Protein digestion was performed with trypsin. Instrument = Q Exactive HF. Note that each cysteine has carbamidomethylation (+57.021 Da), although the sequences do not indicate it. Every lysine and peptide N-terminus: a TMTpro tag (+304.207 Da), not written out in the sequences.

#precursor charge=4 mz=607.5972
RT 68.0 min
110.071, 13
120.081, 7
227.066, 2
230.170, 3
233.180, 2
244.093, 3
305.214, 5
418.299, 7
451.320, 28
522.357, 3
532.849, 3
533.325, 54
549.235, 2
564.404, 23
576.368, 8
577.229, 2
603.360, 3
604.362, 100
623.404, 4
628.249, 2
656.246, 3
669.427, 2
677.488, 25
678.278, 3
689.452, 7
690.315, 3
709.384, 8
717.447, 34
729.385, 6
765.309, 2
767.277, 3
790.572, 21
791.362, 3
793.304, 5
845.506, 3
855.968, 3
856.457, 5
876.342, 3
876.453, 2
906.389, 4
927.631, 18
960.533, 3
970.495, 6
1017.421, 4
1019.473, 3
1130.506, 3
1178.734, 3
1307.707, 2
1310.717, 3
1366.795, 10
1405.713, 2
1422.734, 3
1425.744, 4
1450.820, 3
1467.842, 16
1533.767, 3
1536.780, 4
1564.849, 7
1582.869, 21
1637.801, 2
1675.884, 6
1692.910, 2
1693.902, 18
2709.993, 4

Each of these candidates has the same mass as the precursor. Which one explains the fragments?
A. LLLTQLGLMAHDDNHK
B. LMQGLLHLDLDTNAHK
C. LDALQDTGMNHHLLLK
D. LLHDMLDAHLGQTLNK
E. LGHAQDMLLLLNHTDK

Which one? C, LDALQDTGMNHHLLLK. Matched b and y ions: 2 for A, 2 for B, 18 for C, 2 for D and 2 for E.

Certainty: 99%
Annotation:
mz,ion
451.320,y1
564.404,y2
677.488,y3
790.572,y4
927.631,y5
532.849,y6 2+
1178.734,y7
1366.795,y9
1467.842,y10
1582.869,y11
855.968,y12 2+
418.299,b1
533.325,b2
604.362,b3
717.447,b4
845.506,b5
960.533,b6
1637.801,b12
1450.820,y10-NH3
1564.849,y11-H2O
1692.910,y12-H2O
1693.902,y12-NH3
576.368,a3
689.452,a4
244.093,internal QD
110.071,imm(H)
305.214,intact tag